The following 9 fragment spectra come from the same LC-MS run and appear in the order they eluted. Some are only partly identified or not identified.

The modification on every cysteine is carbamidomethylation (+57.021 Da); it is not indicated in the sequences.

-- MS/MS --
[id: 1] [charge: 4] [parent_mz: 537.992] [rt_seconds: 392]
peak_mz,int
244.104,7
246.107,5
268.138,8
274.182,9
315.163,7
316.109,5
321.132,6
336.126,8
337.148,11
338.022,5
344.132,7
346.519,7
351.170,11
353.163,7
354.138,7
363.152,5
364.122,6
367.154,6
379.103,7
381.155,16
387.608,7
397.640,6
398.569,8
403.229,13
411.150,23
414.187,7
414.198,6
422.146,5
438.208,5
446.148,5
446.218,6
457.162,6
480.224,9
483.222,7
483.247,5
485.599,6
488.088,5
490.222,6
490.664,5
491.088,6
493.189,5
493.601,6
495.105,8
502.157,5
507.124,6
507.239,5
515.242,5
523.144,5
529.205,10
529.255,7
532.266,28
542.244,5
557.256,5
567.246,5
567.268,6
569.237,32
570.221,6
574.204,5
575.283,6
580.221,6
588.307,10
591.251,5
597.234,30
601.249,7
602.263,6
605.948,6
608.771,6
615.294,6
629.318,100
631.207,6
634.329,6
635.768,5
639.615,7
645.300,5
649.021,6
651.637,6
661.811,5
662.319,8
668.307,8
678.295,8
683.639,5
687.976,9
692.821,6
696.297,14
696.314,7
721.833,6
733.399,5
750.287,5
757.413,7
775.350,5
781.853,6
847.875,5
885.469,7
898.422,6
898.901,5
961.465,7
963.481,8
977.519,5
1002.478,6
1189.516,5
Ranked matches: unassigned

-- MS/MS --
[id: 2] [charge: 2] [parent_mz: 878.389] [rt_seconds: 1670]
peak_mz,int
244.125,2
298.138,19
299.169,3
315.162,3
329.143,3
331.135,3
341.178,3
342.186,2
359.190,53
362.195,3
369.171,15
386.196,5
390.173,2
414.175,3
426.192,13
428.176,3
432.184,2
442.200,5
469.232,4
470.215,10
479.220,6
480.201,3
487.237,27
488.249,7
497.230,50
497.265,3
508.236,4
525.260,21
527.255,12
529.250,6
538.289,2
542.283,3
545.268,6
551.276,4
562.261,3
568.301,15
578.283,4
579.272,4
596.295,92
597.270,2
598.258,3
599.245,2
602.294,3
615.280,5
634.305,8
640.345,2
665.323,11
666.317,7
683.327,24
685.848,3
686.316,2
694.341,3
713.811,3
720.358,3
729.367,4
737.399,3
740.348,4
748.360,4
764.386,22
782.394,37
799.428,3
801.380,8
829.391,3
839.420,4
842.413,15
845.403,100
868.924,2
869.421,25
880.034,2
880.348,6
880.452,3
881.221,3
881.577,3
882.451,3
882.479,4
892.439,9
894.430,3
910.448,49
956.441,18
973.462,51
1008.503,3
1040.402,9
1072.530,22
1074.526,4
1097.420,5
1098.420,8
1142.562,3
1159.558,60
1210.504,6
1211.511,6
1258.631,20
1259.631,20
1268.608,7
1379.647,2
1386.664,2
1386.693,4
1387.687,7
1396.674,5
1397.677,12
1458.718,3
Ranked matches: unidentified

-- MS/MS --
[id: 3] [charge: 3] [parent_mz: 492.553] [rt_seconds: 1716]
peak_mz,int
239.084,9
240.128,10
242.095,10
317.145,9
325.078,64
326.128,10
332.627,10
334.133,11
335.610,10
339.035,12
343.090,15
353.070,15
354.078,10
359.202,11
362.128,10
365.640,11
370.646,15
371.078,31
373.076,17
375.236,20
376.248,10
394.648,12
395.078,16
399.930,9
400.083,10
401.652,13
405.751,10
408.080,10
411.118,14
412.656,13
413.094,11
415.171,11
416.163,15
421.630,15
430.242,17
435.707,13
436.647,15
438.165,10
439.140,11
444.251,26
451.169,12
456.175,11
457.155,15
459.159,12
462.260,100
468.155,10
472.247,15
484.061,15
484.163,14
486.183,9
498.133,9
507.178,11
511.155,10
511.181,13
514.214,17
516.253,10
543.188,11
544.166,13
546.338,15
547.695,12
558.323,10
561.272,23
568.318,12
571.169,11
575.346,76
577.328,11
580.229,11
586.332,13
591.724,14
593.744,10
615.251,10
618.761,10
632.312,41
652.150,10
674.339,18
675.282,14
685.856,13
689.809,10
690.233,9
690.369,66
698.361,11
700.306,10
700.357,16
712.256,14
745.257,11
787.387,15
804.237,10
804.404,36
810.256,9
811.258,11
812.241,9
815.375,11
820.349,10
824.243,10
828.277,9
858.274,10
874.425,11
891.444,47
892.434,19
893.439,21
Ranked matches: none found

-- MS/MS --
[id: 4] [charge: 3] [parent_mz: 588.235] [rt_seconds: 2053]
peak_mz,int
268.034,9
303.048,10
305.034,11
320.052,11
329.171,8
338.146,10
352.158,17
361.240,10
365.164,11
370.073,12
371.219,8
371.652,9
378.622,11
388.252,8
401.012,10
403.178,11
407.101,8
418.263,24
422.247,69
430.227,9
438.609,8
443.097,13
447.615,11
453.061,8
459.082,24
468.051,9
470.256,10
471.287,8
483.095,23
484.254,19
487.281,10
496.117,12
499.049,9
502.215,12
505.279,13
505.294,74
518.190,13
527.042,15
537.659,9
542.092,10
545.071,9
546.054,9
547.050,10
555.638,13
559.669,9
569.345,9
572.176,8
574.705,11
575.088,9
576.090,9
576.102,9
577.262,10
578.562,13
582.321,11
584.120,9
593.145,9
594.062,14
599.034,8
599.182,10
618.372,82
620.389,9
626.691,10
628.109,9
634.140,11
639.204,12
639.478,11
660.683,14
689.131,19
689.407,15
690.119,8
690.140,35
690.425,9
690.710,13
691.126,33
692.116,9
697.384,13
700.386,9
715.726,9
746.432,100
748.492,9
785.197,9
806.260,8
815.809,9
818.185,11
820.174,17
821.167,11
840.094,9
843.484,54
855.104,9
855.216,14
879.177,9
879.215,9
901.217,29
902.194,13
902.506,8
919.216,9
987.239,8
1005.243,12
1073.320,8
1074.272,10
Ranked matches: no peptide assigned

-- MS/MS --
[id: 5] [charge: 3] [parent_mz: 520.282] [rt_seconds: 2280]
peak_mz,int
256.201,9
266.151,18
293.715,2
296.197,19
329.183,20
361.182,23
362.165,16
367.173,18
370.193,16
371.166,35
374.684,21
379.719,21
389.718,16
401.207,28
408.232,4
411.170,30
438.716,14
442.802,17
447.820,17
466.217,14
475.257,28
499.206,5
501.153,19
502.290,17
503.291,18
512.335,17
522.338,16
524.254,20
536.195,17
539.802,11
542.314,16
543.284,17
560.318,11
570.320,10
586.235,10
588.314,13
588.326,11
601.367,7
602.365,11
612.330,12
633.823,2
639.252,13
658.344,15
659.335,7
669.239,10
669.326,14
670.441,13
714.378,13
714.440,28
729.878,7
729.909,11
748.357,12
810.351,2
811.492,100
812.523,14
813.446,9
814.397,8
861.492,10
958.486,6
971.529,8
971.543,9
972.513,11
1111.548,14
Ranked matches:
* HSLHLCPLVIDVR (prob. 0.80)
* something else (prob. 0.20)
Ions assigned:
- 811.492: y7
- 714.440: y6
- 374.684: b6++
- 502.290: y4
- 748.357: b6
- 588.326: b5
- 570.320: b5-H2O
- 971.529: y8
- 601.367: y5
- 958.486: b8

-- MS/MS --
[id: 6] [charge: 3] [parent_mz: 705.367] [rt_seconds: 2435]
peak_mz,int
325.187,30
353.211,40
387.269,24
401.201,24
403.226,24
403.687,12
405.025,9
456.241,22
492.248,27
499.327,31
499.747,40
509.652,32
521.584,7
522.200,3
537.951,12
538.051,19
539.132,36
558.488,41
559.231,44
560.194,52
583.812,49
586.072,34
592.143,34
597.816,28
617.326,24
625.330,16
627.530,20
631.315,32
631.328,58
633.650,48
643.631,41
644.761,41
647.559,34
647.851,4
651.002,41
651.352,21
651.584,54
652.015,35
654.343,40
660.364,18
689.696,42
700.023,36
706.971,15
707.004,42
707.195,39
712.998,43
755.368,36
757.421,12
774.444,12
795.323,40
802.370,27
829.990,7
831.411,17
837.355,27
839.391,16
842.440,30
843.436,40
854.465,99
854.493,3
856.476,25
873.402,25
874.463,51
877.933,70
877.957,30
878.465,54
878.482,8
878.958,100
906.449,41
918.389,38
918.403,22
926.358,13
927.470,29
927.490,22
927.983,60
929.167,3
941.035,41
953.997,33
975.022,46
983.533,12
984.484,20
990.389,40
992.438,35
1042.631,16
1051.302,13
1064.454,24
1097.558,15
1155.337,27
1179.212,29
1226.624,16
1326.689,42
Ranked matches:
* YPVAGYRPLQDPPSADLVR (prob. 0.90)
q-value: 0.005
Ions assigned:
- 854.465: y8
- 878.465: y16++ isotope
- 654.343: y12++
- 877.957: y16++
- 842.440: y15++
- 387.269: y3
- 927.490: y17++
- 660.364: y6
- 1097.558: y10
- 757.421: y7

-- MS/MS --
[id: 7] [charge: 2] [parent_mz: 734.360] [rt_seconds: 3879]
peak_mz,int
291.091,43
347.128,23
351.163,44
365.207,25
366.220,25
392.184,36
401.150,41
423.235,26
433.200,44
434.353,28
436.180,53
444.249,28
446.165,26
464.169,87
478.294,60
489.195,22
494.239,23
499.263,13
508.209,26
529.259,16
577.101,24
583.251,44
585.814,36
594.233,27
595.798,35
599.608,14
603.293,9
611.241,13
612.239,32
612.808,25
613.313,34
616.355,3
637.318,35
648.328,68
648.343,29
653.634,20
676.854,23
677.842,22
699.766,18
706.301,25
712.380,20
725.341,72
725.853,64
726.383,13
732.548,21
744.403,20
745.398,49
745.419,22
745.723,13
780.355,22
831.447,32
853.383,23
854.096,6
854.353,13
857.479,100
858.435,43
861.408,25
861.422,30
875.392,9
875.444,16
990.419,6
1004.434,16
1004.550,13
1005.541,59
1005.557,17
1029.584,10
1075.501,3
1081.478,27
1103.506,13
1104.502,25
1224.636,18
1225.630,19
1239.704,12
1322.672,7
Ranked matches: none found

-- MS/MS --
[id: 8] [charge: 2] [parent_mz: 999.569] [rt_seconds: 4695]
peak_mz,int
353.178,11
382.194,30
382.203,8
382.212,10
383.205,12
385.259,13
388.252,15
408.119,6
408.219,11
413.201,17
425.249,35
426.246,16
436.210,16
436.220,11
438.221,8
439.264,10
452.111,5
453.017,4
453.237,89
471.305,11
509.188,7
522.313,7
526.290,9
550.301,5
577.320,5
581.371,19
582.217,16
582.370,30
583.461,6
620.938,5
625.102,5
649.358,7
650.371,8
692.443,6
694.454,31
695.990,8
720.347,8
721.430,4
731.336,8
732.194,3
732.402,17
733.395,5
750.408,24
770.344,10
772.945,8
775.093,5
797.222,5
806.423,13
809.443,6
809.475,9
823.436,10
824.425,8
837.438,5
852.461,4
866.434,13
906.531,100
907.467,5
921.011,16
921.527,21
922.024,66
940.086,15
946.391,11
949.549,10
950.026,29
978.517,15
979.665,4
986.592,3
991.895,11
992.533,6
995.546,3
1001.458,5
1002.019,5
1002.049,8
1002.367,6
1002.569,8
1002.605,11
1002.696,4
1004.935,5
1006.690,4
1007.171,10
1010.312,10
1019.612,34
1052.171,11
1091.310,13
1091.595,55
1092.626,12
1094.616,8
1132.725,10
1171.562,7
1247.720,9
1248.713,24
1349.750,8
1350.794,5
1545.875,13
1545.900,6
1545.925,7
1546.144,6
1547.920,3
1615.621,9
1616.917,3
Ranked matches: none found

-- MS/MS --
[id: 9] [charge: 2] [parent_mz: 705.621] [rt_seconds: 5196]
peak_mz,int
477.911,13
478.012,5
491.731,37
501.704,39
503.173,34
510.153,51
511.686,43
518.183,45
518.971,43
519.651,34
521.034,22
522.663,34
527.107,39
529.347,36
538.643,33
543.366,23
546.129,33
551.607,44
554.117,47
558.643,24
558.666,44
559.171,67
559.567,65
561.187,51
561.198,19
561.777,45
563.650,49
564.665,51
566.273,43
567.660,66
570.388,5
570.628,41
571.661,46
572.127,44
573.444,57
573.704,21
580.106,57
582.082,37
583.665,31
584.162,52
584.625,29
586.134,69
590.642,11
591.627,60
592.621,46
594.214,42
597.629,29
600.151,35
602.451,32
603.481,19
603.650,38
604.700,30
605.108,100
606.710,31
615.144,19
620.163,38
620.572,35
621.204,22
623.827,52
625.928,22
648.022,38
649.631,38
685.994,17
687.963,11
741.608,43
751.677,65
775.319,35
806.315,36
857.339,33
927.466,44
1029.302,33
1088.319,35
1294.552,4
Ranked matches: unassigned

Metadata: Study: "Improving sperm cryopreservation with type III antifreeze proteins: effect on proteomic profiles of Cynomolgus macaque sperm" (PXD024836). Recorded for this sample: organism: Macaca fascicularis; material: sperm. Peptides were produced with trypsin as the protease. Data acquired on timsTOF Pro.